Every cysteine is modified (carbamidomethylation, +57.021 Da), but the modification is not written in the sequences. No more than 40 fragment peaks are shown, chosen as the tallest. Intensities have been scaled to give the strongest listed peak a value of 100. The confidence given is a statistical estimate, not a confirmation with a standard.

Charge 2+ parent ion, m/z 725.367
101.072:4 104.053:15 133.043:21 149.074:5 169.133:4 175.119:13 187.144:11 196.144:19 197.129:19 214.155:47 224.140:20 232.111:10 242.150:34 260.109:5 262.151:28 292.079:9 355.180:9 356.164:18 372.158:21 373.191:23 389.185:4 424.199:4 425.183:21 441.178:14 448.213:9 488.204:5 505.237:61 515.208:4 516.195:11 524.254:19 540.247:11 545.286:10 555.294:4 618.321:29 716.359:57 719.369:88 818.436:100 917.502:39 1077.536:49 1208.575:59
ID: QLMCVVTLGGESR
Probability: 99%
Mods: only the fixed ones; Monoisotopic mass: 1448.7116 Da; Share of listed intensity explained: 82%; From protein: Intercellular adhesion molecule 5 (Icam5, Q60625); Species: Mus musculus
Assigned peaks:
101.072	a1
104.053	immonium M
133.043	immonium C(cam)
175.119	y1
214.155	a2
224.140	b2-H2O
232.111	CV-CO internal
242.150	b2
260.109	CV internal
262.151	y2
292.079	MC internal
355.180	b3-H2O
356.164	b3-NH3
373.191	b3
448.213	y4
505.237	y5
515.208	b4-H2O
516.195	b4-NH3
618.321	y6
716.359	prec-H2O²⁺
719.369	y7
818.436	y8
917.502	y9
1077.536	y10
1208.575	y11

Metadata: Biological source: Mus musculus. Mice fed 13C6-lysine diet for 6-8 days; tissue fractionated, proteins detergent-extracted, SDS-PAGE, 16 gel slices in-gel trypsin digested; nanoLC C18 120 min gradient, Q Exactive Plus DDA HCD; SILAM turnover and label-free quantification in MaxQuant. Digestion protease: trypsin. Acquired with HCD fragmentation.